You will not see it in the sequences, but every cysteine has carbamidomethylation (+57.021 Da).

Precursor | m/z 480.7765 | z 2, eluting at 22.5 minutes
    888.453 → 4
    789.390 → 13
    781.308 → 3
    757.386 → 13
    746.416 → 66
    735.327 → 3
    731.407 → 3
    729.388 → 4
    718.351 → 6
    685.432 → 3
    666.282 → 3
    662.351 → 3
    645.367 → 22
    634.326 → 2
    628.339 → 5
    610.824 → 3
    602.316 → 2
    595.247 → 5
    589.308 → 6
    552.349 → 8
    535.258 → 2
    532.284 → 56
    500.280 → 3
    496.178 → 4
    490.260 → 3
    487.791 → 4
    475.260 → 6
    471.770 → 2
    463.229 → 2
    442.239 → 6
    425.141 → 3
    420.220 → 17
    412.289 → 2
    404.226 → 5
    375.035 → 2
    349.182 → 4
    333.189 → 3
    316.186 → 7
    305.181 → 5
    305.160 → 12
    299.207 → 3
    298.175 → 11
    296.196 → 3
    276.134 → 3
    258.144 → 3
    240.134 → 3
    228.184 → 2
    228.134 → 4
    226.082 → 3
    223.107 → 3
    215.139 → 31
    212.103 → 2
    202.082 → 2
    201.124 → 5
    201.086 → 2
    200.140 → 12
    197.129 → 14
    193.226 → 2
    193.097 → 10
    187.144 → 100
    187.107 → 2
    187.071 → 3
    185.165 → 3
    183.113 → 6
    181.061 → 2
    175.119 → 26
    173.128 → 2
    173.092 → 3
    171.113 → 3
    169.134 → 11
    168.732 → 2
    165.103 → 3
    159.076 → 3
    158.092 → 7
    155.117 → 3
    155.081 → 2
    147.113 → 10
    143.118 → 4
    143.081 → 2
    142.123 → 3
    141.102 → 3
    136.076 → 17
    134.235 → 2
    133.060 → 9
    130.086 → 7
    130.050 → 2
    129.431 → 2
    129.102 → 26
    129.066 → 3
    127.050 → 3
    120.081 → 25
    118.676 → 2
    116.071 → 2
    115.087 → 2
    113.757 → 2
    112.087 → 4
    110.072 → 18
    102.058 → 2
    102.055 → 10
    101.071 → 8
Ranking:
  TITIGAAGTR | high
Elemental formula: C40H73N13O14 | Precursor error: -1.6 ppm | Explained intensity: 50% | Backbone bonds with an ion: 7 of 9 | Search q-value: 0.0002 | Source protein: Uncharacterized protein (Rv0184, O07428)
Fragment annotation: 101.071 internal GA-CO, 112.087 imm(R-NH3), 115.087 internal AA-CO, 129.066 internal GA, 143.081 internal AA, 143.118 internal IG-CO, 158.092 y1-NH3, 159.076 internal GT, 171.113 internal IG, 175.119 y1, 187.144 a2, 197.129 b2-H2O, 215.139 b2, 298.175 b3-H2O, 316.186 b3, 333.189 y3, 404.226 y4, 471.770 parent-H2O++, 475.260 y5, 532.284 y6, 628.339 y7-NH3, 645.367 y7, 729.388 y8-NH3, 746.416 y8
Probable second peptide in the scan: DGHDAVADEIASSR (3+, m/z 481.56): 349.182 y3, 420.220 y4, 425.141 b4, 496.178 b5, 595.247 b6, 662.351 y6, 666.282 b7, 781.308 b8

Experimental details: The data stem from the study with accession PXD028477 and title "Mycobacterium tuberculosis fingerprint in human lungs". Organisms in this study: Homo sapiens and Mycobacterium tuberculosis H37Rv. Recorded for this sample: material: exhaled breath condensate; extract: total protein, trypsin digest. Protease: trypsin. Spectrometer: Q Exactive HF-X.